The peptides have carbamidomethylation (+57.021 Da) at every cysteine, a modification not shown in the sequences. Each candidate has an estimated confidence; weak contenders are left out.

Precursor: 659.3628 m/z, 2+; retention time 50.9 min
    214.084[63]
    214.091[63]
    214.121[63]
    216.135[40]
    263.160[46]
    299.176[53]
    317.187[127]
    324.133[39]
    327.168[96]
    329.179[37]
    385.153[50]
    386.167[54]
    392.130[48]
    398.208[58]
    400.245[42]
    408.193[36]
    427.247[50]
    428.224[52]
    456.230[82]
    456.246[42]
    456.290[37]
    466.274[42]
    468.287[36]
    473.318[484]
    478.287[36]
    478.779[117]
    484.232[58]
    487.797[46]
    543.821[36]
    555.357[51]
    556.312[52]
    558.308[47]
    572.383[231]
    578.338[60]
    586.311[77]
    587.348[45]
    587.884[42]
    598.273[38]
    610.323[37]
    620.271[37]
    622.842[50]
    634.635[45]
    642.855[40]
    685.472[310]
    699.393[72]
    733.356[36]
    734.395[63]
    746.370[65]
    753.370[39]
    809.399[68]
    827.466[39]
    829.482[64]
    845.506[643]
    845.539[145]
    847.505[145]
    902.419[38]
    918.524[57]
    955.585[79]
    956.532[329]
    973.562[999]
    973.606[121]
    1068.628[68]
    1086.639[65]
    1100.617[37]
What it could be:
1. GSSLQCLVNVLK	0.99
Mods: only the fixed ones
Molecular formula: C56H100N16O18S
Theoretical neutral mass: 1316.7122 Da
Explained intensity: 58%
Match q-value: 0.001
Precursor neutral mass: 1316.711 Da
Labelled peaks: 473.318 y4; 572.383 y5; 685.472 y6; 845.506 y7; 973.562 y8; 1086.639 y9; 543.821 y9++; 587.348 y10++; 746.370 b7; 456.290 y4-NH3; 555.357 y5-NH3; 956.532 y8-NH3; 478.779 y8-NH3++; 578.338 y10-H2O++; 214.084 b3-H2O; 327.168 b4-H2O; 214.121 int. VN

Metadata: Sample origin: Arabidopsis thaliana. Experimental condition: material: seedlings; time: 10 days; extract: anti-GFP immunoprecipitation. For digestion, trypsin was used. Spectra were recorded on timsTOF Pro using CID fragmentation.